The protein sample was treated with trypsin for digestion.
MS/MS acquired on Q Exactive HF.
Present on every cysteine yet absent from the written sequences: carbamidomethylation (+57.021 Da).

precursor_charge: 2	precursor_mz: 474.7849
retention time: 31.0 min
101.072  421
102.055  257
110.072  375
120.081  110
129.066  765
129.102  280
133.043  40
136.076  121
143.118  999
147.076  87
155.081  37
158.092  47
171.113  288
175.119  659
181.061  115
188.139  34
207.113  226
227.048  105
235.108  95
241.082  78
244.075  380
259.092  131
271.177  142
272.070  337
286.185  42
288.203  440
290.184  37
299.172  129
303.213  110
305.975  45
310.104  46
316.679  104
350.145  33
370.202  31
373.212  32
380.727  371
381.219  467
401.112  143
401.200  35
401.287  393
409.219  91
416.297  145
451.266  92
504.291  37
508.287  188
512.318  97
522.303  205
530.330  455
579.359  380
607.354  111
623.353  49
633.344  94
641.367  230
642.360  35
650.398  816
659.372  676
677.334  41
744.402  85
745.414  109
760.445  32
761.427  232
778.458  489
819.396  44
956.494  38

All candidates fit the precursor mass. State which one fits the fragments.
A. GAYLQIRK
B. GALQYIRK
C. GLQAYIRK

Answer: C
Matched fragment ions of the b and y series: 3 for A, 6 for B and 9 for C.

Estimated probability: 99%
Interpreted peaks:
m/z 303.21: y2+
m/z 416.30: y3+
m/z 579.36: y4+
m/z 290.18: y4++
m/z 650.40: y5+
m/z 778.46: y6+
m/z 171.11: b2+
m/z 299.17: b3+
m/z 370.20: b4+
m/z 129.10: y1-H2O+
m/z 286.19: y2-NH3+
m/z 761.43: y6-NH3+
m/z 381.22: y6-NH3++
m/z 143.12: a2+
m/z 271.18: a3+
m/z 504.29: AYIR internal
m/z 101.07: imm(Q)
m/z 136.08: imm(Y)
Likely interfering peptide: KSFTPDHVVYAR (3+, m/z 473.92): y1+ 175.12, y3+ 409.22, y4+ 508.29, y5+ 607.35, y8+ 956.49